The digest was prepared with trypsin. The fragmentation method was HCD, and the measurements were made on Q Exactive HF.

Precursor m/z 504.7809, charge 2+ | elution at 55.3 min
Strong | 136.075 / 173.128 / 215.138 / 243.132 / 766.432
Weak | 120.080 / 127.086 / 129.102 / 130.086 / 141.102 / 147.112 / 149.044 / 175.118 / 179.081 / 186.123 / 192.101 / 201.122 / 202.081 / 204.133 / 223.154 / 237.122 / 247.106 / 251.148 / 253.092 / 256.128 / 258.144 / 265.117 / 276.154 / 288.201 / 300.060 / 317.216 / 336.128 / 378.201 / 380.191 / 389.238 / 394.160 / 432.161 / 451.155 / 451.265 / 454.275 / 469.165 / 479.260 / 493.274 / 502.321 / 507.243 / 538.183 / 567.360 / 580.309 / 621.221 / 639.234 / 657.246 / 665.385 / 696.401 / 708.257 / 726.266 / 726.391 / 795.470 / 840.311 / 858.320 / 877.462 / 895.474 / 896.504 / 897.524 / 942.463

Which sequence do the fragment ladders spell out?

Precursor m/z 504.7809, charge 2+, neutral mass 1007.547 Da.

We read the y series from the C-terminus, starting from water plus a proton (19.018):
y1 147.112: +128.094 = K
y2 276.154: +129.042 = E
y3 389.238: +113.084 = L/I
y4 502.321: +113.083 = L/I
y5 665.385: +163.064 = Y
y6 766.432: +101.047 = T
y7 895.474: +129.042 = E
From the last y ion to the whole peptide (MH+): 113.08 = L/I

The b series goes from the N-terminus, and its starting value is a proton (1.007):
b2 243.132: +242.125 = a gap that may be E + L/I, or K + N (this step gives no order)
b4 507.243: +264.111 = a gap that may be T + Y (this step gives no order)

Matched to IETYLLEK, 1007.554 Da calc. The ladders do not distinguish L from I.

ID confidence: 0.99
Peak identities: y(1)-H2O 129.102, y(1)-NH3 130.086, Y immonium 136.075, y(1) 147.112, a(2) 215.138, b(2) 243.132, y(2)-H2O 258.144, y(2) 276.154, int. TYL 378.201, y(3) 389.238, int. ETY 394.160, y(4) 502.321, b(4) 507.243, y(5) 665.385, y(6) 766.432, y(7)-H2O 877.462, y(7) 895.474